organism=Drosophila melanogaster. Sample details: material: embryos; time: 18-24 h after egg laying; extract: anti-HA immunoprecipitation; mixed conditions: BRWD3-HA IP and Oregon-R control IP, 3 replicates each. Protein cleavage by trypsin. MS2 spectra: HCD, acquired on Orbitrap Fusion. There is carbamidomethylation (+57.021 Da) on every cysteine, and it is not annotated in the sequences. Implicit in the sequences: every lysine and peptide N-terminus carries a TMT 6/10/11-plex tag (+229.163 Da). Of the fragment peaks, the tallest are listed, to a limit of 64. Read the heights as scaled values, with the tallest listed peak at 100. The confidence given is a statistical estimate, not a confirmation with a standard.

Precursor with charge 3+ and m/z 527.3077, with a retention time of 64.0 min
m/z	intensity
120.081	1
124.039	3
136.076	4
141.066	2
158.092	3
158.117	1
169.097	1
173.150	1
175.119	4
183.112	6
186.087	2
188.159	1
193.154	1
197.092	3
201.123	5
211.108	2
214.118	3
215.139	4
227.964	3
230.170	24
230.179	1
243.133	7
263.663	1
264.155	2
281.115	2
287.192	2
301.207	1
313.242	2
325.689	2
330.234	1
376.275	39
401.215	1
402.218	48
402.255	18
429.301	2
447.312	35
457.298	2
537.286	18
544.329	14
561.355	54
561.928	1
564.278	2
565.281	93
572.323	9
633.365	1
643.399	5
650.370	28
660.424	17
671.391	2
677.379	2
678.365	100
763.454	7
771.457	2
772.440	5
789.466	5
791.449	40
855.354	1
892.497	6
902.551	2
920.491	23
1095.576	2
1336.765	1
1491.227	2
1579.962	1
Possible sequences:
  GDYILEVNAK 99%
PTMs: only the fixed ones
Elemental formula: C66[13C]8H120N14[15N]2O21
Calculated mass: 1578.9023 Da
Error: -0.7 ppm
Backbone bonds with an ion: 9 of 9
Observed mass: 1578.901 Da
Stretches of unproven order: none
Identified fragments:
mz,ion
678.365,b4
565.281,b3
561.355,y3
402.218,b2
791.449,b5
376.275,y1
447.312,y2
650.370,a4
230.170,intact tag
920.491,b6
537.286,a3
660.424,y4
544.329,y3-NH3
763.454,a5
243.133,LE internal
892.497,a6
789.466,y5
772.440,y5-NH3
643.399,y4-NH3
136.076,imm(Y)
215.139,LE-CO internal
214.118,VN internal
158.092,NA-CO internal
771.457,y5-H2O
902.551,y6
186.087,NA internal
287.192,b1
429.301,y2-H2O